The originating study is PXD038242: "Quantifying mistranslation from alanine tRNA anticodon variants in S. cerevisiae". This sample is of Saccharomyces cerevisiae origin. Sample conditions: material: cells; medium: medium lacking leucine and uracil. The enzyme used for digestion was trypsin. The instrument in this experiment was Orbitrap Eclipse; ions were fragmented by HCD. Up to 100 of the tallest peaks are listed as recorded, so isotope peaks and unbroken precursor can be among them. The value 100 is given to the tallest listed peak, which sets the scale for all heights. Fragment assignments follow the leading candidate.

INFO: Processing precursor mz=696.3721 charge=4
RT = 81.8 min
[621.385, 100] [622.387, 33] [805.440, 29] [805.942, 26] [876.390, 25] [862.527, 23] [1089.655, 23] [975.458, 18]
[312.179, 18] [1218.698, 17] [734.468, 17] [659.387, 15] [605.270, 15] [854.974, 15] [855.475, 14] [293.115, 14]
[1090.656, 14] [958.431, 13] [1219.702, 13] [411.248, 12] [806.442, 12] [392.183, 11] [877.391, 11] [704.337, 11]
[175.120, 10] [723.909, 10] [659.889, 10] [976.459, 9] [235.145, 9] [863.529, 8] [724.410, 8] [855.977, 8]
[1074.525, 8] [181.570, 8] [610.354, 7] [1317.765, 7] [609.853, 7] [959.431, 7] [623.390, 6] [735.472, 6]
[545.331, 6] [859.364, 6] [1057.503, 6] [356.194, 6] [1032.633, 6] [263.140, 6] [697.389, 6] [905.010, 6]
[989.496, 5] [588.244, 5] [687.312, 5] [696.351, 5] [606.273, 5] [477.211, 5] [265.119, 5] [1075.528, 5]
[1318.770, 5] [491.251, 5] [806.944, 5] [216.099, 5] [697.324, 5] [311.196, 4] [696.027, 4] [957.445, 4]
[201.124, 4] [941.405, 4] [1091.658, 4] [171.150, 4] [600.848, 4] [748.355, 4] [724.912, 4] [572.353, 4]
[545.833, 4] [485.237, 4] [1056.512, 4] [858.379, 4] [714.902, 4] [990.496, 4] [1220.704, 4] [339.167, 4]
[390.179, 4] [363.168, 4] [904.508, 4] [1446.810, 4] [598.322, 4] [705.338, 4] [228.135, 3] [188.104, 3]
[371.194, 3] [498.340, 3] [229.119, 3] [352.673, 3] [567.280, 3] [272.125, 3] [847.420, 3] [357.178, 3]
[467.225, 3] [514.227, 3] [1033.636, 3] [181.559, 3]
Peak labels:
* 175.120 = y1
* 312.179 = y2
* 411.248 = y3
* 621.385 = y5
* 311.196 = y5++
* 734.468 = y6
* 862.527 = y7
* 1032.633 = y8
* 1089.655 = y9
* 545.331 = y9++
* 1218.698 = y10
* 609.853 = y10++
* 1317.765 = y11
* 659.387 = y11++
* 1446.810 = y12
* 723.909 = y12++
* 805.440 = y13++
* 854.974 = y14++
* 904.508 = y15++
* 216.099 = b2
* 363.168 = b3
* 477.211 = b4
* 605.270 = b5
* 704.337 = b6
* 876.390 = b8
* 975.458 = b9
* 1074.525 = b10
* 600.848 = y10-H2O++
* 714.902 = y12-H2O++
* 588.244 = b5-NH3
* 687.312 = b6-NH3
* 858.379 = b8-H2O
* 859.364 = b8-NH3
* 957.445 = b9-H2O
* 958.431 = b9-NH3
* 1056.512 = b10-H2O
* 1057.503 = b10-NH3
* 188.104 = a2
* 201.124 = EV-CO internal
* 228.135 = QV internal
* 229.119 = EV internal
* 235.145 = VY-CO internal
* 263.140 = VY internal
* 265.119 = YE-CO internal
* 272.125 = VGD internal
* 293.115 = YE internal
* 339.167 = EGK[Acetyl]-H2O internal
* 356.194 = GK[Acetyl]Q internal
* 357.178 = EGK[Acetyl] internal
* 371.194 = VGDV internal
* 390.179 = FNQ internal
* 392.183 = VYE internal
* 485.237 = EGK[Acetyl]Q internal
* 491.251 = VVYE internal
* 545.833 = y9++ isotope
* 606.273 = b5 isotope
* 610.354 = y10++ isotope
* 622.387 = y5 isotope
* 623.390 = y5 2nd isotope
* 659.889 = y11++ isotope
* 705.338 = b6 isotope
* 724.410 = y12++ isotope
* 724.912 = y12++ 2nd isotope
* 735.472 = y6 isotope
* 805.942 = y13++ isotope
* 806.442 = y13++ 2nd isotope
* 806.944 = y13++ 3rd isotope
* 855.475 = y14++ isotope
* 855.977 = y14++ 2nd isotope
* 863.529 = y7 isotope
* 877.391 = b8 isotope
* 905.010 = y15++ isotope
* 959.431 = b9-NH3 isotope
* 976.459 = b9 isotope
* 1033.636 = y8 isotope
* 1075.528 = b10 isotope
* 1090.656 = y9 isotope
* 1091.658 = y9 2nd isotope
* 1219.702 = y10 isotope
* 1220.704 = y10 2nd isotope
* 1318.770 = y11 isotope
Peptide call: NTFNQVGDVVVYEVEGK[Acetyl]QIPIVHR (very strong)
Mods: acetylation on K17
Theoretical neutral mass: 2781.4450 Da
Precursor mass error: +5.1 ppm
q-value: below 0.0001
Source protein: Signal peptidase complex catalytic subunit SEC11 (SEC11, P15367)
Species: Saccharomyces cerevisiae
Observed mass: 2781.459 Da